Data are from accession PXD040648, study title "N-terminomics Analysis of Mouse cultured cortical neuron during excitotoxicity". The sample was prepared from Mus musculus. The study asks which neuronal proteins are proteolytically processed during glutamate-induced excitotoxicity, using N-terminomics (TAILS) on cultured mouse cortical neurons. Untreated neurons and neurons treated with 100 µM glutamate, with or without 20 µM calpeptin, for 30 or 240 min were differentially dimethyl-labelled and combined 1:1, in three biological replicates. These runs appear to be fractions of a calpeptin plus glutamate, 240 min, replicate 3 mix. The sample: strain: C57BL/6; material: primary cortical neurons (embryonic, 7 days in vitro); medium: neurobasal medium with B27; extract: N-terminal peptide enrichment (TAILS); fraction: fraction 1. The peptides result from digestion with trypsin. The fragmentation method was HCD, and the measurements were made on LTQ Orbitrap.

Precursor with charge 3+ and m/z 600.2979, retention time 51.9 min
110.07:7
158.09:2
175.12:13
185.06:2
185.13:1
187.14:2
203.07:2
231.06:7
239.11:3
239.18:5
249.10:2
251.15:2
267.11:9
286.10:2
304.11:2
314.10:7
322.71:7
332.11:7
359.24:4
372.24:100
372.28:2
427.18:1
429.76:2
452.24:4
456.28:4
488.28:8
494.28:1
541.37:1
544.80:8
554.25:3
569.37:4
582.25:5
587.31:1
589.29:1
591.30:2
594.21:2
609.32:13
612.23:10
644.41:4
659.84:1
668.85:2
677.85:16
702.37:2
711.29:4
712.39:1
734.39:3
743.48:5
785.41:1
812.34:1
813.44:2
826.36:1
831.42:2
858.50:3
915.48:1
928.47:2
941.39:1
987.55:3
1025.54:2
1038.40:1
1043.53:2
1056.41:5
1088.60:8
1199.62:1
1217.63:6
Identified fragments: 372.24 y(6)^2+; 677.85 y(11)^2+; 175.12 y(1); 609.32 y(10)^2+; 267.11 int HE; 544.80 y(9)^2+; 488.28 y(4); 1088.60 y(9); 322.71 y(5)^2+; 110.07 imm(H); 332.11 b(3); 231.06 b(2); 314.10 b(3)-18; 1217.63 y(10); 743.48 y(6); 1056.41 b(9); 582.25 b(5); 644.41 y(5); 359.24 y(3); 456.28 int VK[Dimethyl]EA; 711.29 b(6); 554.25 a(5); 734.39 y(12)^2+; 239.11 int HE-28; 858.50 y(7); 987.55 y(8); 668.85 y(11)-18^2+; 249.10 int HE-18; 251.15 int LH; 203.07 a(2); 158.09 y(1)-17; 304.11 a(3); 429.76 y(7)^2+; 1038.40 b(9)-18; 185.13 int AI; 427.18 b(4)-18; 1199.62 y(10)-18; 941.39 b(8); 812.34 b(7); 494.28 y(8)^2+
Putative peptide: DDTLHETEDVK[Dimethyl]EAIR
P(correct): 0.90
Modifications: dimethylation on K11
Chemical formula: C75H123N21O30
Error: -1.4 ppm
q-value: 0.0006
Protein match: Cytochrome b-c1 complex subunit 7 (Uqcrb, Q9D855)
Organism: Mus musculus
Neutral mass: 1797.872 Da